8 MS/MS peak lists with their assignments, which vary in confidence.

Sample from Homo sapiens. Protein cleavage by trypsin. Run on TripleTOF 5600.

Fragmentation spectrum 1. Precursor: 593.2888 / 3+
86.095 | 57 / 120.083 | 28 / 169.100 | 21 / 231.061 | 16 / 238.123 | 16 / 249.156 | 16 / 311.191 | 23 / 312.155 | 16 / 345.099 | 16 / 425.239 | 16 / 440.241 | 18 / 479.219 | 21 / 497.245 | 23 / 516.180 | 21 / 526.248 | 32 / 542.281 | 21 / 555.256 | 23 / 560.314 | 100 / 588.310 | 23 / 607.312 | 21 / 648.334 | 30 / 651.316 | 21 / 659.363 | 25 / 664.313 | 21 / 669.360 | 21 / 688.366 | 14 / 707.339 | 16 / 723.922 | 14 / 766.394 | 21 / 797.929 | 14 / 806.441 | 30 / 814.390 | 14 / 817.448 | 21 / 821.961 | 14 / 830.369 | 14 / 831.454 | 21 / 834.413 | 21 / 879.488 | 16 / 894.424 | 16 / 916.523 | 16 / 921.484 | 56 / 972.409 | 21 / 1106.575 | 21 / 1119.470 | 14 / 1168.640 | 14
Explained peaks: 560.314 = y5; 806.441 = y7 +FV; 921.484 = y8 +D; 231.061 = b2 +DD; 345.099 = b3 +N; 972.409 = b10; 1119.470 = b11 +F; 86.095 = immonium L/I; 120.083 = immonium F
Match: DDNGIGTAIDFVLSNAR
Certainty: 0.90
Elemental formula: C75H120N22O28
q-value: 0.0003

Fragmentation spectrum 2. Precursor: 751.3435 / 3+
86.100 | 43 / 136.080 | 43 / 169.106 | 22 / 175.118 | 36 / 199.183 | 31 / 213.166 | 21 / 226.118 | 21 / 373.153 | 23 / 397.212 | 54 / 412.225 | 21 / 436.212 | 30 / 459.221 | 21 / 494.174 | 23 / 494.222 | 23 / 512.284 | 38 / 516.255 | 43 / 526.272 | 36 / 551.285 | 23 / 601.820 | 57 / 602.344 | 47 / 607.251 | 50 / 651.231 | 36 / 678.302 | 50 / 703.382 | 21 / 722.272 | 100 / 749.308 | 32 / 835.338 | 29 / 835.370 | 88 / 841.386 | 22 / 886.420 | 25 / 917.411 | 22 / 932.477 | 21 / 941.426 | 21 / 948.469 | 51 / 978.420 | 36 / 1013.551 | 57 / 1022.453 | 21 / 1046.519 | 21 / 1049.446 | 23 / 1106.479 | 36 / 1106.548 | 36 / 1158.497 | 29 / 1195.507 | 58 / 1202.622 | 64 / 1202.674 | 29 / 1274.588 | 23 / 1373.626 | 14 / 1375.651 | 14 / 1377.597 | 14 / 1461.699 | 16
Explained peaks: 175.118 = y1 +R; 835.370 = y8; 948.469 = y9 +L; 1106.548 = y11 +GT; 1046.519 = y19++; 678.302 = b5; 978.420 = b7 +WN; 516.255 = y10-H2O++; 226.118 = int(PAG)
Match: C[+57.0215]WFLAWNPAGTLLASC[+57.0215]GGDR
Certainty: 0.90
Elemental formula: C100H146N28O28S2
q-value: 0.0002

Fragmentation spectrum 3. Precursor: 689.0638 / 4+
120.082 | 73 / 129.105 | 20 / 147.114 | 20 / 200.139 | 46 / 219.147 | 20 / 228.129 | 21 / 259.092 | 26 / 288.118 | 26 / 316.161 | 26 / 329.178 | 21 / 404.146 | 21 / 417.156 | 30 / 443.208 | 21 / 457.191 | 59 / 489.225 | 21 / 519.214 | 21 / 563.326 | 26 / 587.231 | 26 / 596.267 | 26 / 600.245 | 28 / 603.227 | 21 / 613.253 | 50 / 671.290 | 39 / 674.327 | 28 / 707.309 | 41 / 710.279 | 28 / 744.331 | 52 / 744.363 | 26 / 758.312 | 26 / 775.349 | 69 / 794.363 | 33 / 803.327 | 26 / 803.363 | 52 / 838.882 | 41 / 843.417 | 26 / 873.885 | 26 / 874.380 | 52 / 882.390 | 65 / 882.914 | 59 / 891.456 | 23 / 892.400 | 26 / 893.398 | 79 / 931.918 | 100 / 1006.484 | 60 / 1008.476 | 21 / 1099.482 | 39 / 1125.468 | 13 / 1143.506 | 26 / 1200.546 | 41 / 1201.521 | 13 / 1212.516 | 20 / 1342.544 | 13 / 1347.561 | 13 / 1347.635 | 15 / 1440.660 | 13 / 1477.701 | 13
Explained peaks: 147.114 = y1 +K; 893.398 = y8; 1006.484 = y9 +L; 1200.546 = y11 +GH; 1347.635 = y12 +F; 674.327 = y12++; 803.363 = y14++ +EE; 838.882 = y15++ +A; 882.390 = y16++ +S; 931.918 = y17++ +V; 744.363 = b7; 519.214 = y5-NH3; 794.363 = y14-H2O++; 873.885 = y16-NH3++; 613.253 = b6-H2O; 874.380 = b8-NH3; 200.139 = a2; 259.092 = int(EE); 288.118 = int(SAE); 120.082 = immonium F
Match: NLNDSSLFVSAEEFGHLLDENMGSK
Certainty: 0.90
Elemental formula: C118H181N31O43S
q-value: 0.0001

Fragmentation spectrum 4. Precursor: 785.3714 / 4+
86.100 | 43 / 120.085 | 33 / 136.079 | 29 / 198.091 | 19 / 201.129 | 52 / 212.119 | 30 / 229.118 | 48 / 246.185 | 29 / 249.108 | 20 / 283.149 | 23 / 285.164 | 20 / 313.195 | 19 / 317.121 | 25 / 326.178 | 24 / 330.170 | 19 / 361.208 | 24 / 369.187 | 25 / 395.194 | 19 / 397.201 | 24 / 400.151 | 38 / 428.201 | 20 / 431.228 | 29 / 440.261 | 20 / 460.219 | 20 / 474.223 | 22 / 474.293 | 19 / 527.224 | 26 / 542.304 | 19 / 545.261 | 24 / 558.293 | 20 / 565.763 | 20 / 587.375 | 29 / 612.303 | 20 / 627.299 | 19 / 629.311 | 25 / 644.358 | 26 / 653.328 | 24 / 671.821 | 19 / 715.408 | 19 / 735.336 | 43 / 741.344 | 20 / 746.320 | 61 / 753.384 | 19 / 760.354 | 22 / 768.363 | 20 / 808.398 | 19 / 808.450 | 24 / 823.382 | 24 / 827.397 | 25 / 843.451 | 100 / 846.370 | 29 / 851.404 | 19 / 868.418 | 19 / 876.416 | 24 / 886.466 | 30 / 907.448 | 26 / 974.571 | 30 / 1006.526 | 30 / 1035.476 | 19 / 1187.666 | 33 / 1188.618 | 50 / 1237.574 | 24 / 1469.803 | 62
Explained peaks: 246.185 = y2 +VK; 361.208 = y3 +D; 474.293 = y4 +L; 587.375 = y5 +L; 746.320 = b6; 565.763 = b9++ +IRD
Match: EREMAEIRDQM[+15.9949]QQQLNDYEQLLDVK
Certainty: 0.85
Elemental formula: C130H212N38O48S2
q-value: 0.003

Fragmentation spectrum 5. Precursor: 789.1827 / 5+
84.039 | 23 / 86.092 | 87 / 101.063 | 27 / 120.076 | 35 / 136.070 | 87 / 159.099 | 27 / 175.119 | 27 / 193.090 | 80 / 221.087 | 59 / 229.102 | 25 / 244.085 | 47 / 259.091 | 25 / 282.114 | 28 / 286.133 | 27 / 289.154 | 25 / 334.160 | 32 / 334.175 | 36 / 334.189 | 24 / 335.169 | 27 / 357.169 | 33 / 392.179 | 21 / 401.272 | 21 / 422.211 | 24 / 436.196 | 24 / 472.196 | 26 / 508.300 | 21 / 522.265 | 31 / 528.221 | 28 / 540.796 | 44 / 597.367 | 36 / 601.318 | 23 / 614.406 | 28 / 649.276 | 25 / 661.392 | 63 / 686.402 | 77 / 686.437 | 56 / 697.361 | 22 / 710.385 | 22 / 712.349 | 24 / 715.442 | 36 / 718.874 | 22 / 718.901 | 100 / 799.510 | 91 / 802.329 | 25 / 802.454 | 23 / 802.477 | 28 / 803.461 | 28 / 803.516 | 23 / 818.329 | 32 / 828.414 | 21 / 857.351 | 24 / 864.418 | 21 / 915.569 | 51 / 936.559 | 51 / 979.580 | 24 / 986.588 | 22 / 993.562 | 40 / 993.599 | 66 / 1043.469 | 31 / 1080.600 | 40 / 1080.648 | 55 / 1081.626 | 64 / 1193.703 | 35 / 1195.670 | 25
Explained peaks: none made
Match: unknown

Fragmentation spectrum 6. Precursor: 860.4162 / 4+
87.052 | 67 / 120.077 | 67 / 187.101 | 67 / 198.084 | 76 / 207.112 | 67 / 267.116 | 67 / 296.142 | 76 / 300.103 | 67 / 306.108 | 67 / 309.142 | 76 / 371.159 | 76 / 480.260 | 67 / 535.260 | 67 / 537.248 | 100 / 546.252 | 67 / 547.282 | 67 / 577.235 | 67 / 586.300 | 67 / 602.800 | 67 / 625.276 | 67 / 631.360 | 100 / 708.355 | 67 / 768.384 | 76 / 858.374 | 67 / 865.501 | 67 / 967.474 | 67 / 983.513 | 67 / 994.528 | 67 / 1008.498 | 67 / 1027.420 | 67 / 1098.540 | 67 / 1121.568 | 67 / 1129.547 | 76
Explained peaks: none made
Match: none found

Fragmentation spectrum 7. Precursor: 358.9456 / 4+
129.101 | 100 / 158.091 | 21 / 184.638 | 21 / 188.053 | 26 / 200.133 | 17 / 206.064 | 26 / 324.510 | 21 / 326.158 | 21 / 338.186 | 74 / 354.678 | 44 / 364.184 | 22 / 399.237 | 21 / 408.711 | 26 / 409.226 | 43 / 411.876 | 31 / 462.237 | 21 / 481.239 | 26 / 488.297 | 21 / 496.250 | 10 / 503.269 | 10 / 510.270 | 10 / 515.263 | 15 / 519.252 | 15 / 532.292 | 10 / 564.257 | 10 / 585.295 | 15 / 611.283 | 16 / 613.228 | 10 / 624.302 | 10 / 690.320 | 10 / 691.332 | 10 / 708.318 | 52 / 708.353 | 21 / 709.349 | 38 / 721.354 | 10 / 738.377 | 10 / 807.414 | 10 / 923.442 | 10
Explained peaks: 338.186 = y2 +YR; 409.226 = y3 +A; 496.250 = y4 +S; 611.283 = y5 +D; 708.318 = y6 +P; 923.442 = y8 +SK; 462.237 = y8++; 519.252 = y9++ +N; 411.876 = y11+++ +PV; 158.091 = y1-NH3; 690.320 = y6-H2O
Match: AKPVNSKPDSAYR
Certainty: 0.95
Elemental formula: C62H101N19O20
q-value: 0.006

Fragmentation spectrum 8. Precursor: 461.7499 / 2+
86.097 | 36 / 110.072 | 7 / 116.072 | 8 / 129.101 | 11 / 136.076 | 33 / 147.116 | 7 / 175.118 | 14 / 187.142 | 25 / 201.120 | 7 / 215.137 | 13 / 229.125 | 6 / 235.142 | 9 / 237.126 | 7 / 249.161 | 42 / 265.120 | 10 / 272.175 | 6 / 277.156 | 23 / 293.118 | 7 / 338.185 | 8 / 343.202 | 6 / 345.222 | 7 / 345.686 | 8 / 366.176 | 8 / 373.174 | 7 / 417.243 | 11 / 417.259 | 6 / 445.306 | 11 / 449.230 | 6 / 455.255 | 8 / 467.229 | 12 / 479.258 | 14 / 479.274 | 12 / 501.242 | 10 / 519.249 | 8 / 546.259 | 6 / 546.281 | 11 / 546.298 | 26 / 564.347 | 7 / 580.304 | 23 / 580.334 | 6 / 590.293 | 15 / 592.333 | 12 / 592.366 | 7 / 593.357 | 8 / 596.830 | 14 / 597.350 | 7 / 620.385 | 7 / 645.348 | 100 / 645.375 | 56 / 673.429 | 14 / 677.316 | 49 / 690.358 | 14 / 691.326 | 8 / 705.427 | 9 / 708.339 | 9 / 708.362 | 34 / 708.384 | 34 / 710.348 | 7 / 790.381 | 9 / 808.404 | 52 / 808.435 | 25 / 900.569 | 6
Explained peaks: 175.118 = y1 +R; 338.185 = y2 +Y; 467.229 = y3 +E; 580.304 = y4 +L; 708.362 = y5 +Q; 215.137 = b2 +TL; 343.202 = b3 +Q; 690.358 = y5-H2O; 691.326 = y5-NH3; 345.686 = y5-H2O++; 187.142 = a2; 86.097 = immonium L/I; 136.076 = immonium Y
Match: TLQLEYR
Certainty: 0.70